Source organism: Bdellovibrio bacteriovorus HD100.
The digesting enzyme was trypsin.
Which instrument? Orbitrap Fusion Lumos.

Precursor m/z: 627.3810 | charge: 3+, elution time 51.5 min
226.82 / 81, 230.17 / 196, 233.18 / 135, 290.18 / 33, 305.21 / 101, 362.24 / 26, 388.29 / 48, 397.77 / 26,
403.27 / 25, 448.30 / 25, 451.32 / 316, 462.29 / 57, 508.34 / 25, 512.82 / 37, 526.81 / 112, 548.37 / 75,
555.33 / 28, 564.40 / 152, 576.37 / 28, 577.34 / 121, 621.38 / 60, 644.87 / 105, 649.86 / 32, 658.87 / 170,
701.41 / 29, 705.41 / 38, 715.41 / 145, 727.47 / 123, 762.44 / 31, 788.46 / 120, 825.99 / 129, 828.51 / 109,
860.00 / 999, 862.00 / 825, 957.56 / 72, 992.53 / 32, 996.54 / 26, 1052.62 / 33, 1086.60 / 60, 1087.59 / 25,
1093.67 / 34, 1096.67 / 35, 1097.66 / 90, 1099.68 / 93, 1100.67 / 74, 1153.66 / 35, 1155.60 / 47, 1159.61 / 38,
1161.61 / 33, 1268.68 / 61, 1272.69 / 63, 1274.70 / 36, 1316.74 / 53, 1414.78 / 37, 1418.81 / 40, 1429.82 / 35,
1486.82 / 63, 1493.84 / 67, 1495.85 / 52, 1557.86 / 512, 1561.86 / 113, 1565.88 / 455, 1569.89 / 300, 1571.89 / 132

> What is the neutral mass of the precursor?
1879.121 Da = 3 × (m/z − 1.00728).

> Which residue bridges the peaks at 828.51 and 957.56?
Observed difference: 129.05. Matching residue: glutamate (E). Residue mass: 129.04.

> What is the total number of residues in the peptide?
The peptide is 8 residues long.

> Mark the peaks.
451.32 y1, 658.87 b6^2, 564.40 y2, 715.41 b7^2, 727.47 y3, 577.34 b5^2, 526.81 b4^2, 828.51 y4, 305.21 tag ion, 957.56 y5, 1086.60 y6, 621.38 prec-H2O^3, 462.29 b3^2, 1316.74 b6, 1153.66 b5, 1429.82 b7, 1052.62 b4, 649.86 b6-H2O^2, 362.24 b1, 397.77 b2^2

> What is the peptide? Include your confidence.
[TMTpro]-GK[TMTpro]EETYLK[TMTpro] (confidence 0.99)

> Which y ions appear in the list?
y1, y2, y3, y4, y5 and y6.

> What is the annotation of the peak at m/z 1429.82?
Peak at m/z 1429.82, assigned b7: the first 7 residues (GKEETYL), charge 1+.